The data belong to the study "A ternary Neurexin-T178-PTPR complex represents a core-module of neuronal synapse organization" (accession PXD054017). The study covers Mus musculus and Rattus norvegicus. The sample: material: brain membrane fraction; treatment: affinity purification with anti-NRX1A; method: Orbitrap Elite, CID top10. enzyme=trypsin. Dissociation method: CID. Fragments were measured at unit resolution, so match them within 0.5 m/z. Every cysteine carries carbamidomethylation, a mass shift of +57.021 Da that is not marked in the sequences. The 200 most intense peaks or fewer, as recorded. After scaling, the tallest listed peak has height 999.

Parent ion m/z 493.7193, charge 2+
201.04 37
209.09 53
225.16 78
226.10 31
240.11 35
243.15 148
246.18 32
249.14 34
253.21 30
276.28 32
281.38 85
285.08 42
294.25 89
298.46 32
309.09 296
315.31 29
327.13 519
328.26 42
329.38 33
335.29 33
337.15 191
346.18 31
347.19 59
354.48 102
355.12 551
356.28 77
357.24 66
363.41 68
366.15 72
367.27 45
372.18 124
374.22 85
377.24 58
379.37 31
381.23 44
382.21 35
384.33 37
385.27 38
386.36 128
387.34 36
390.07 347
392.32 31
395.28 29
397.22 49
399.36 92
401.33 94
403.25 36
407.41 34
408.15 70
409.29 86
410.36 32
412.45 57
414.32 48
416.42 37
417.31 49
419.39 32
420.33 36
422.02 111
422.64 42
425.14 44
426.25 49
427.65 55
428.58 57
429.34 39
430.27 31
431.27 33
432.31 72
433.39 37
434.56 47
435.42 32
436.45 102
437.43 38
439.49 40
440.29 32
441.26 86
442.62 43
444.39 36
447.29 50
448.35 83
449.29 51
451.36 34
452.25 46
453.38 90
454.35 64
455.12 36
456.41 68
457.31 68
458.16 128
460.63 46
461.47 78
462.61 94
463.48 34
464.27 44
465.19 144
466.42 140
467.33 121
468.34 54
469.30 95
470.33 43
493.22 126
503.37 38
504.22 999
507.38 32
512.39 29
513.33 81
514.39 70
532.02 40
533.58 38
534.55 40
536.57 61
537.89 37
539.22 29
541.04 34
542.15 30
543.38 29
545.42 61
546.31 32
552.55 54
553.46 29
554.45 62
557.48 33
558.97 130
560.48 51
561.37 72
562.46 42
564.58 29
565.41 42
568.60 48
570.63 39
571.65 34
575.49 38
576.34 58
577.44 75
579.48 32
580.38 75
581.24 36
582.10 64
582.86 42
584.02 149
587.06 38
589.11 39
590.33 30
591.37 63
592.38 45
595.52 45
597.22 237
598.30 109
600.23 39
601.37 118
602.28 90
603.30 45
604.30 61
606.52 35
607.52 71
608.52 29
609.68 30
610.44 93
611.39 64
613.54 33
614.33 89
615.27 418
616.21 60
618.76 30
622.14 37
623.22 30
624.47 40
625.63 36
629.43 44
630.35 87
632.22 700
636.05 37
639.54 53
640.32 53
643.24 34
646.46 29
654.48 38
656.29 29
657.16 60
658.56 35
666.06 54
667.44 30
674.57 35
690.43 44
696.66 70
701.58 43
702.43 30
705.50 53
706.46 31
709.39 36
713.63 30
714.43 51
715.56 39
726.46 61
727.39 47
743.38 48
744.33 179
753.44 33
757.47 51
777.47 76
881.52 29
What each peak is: 243.15: y2, 390.07: y3, 504.22: y4, 632.22: y5, 355.12: b4, 597.22: b6, 744.33: b7, 372.18: y3-H2O, 337.15: b4-H2O, 465.19: b5-H2O, 356.28: b4 13C, 598.30: b6 13C
Candidate: [Gln->pyro-Glu]-QGSVQNFHS
Confidence in the match: 0.99
Modified residues: cyclisation to pyroglutamate on the N-terminus
Chemical formula: C42H59N13O15
Theoretical neutral mass: 985.4254 Da
Precursor error: -1.3 ppm
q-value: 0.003
Precursor neutral mass: 985.424 Da